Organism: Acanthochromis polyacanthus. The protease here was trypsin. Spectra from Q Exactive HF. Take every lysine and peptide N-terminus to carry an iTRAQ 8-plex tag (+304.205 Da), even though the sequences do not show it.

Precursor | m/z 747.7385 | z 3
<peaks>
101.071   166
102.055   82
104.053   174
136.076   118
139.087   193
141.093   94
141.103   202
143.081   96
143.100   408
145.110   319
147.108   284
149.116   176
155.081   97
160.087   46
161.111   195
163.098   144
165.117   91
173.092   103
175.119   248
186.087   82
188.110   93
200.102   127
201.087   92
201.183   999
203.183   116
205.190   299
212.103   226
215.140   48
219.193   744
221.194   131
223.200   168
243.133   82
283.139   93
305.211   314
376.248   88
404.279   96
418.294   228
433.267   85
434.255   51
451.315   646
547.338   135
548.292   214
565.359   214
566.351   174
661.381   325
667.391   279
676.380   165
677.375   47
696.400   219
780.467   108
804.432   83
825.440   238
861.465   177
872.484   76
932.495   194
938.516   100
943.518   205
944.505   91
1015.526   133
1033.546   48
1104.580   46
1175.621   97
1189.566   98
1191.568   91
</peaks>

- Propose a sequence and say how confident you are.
  LEEAGGATAAQIEMNK
Estimated confidence: almost certain, 99%

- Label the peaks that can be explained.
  {"101.071": "immonium Q", "102.055": "immonium E", "104.053": "immonium M", "186.087": "AGG internal", "305.211": "tag ion", "418.294": "b1", "451.315": "y1", "547.338": "b2", "565.359": "y2", "676.380": "b3", "696.400": "y3", "804.432": "b5", "825.440": "y4", "861.465": "b6", "932.495": "b7", "938.516": "y5", "1015.526": "b8-H2O", "1033.546": "b8", "1104.580": "b9", "1175.621": "b10"}

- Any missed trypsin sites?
  None.

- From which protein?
  Slow myosin heavy chain 1 (A0A3Q1EAS7), residues 1100 to 1115.

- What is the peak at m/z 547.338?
  m/z 547.338 is b2: the first 2 residues (LE), charge 1+.